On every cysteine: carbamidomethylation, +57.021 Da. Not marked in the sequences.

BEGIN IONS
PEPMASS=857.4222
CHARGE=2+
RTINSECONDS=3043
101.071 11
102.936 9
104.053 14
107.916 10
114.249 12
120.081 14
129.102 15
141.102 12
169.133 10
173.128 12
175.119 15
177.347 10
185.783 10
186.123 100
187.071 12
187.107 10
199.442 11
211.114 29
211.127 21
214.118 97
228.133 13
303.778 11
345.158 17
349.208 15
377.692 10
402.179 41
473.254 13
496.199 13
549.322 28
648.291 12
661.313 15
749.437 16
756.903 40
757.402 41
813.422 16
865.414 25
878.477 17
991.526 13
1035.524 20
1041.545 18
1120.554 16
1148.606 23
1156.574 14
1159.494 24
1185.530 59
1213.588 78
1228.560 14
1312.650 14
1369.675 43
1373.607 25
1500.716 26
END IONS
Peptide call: NVMGVGDYETVTVTTK - confident, 99%
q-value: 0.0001 | Source protein: Hemicentin-2-like (LOC116303020, A0A6P8IN86) | Protein positions: 555-570
Fragment annotation:
* 104.05 = Imm-M
* 129.10 = y1-H2O
* 186.12 = a2
* 214.12 = b2
* 345.16 = b3
* 349.21 = y3
* 402.18 = b4
* 549.32 = y5
* 749.44 = y7
* 878.48 = y8
* 1041.55 = y9
* 1156.57 = y10
* 1213.59 = y11
* 1312.65 = y12
* 1369.68 = y13
* 1500.72 = y14

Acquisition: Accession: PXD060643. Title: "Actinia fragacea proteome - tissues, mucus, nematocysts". This sample is of Actinia fragacea origin. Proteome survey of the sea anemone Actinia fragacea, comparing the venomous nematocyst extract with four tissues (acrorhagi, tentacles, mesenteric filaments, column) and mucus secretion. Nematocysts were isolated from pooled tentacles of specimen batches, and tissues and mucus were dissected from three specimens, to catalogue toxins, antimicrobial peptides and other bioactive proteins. SDT lysis with sonication (tissues homogenised), FASP with trypsin digestion, C18 desalting; nano-LC-MS/MS on PepMap C18 column, Q Exactive HF, positive mode, data-dependent top-15 acquisition. Sample details: material: nematocysts; extract: SDT buffer protein extract, trypsin digest. The proteins underwent trypsin digestion. Spectrometer: Q Exactive HF.